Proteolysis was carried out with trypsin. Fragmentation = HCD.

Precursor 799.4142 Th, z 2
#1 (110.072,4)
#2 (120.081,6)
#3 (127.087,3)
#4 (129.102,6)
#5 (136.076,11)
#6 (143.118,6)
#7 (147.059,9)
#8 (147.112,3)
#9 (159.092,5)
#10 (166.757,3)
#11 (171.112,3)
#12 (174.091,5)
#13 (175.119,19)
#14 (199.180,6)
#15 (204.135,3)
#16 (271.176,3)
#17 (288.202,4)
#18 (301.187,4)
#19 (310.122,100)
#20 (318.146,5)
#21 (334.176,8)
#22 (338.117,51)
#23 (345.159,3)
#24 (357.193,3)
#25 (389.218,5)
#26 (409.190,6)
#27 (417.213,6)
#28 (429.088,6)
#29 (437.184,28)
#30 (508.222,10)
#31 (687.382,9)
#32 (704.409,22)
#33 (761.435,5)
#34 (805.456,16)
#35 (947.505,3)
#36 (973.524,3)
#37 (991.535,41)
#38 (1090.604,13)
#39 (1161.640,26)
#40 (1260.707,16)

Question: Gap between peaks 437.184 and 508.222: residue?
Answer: The match is alanine (A): gap 71.038, residue mass 71.037.

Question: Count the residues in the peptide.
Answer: 13 residues long.

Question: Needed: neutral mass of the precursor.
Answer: 1596.814 Da. Working: subtract the proton mass 1.00728 from the m/z, then multiply by 2.

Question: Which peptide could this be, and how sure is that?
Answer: (carb)-MYVAVWTPYGVLR (confidence 99%)

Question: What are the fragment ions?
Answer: y1 = 175.12; y2 = 288.20; y6 = 704.41; y7 = 805.46; y8 = 991.54; y9 = 1090.60; y10 = 1161.64; y11 = 1260.71; b2 = 338.12; b3 = 437.18; b4 = 508.22; y2-NH3 = 271.18; y6-NH3 = 687.38; y8-H2O = 973.52; a1 = 147.06; a2 = 310.12; a3 = 409.19; int(VA-CO) = 143.12; int(VA) = 171.11; int(PYG) = 318.15; int(YVA) = 334.18; int(AVW) = 357.19; int(PYGV) = 417.21; imm(Y) = 136.08; imm(W) = 159.09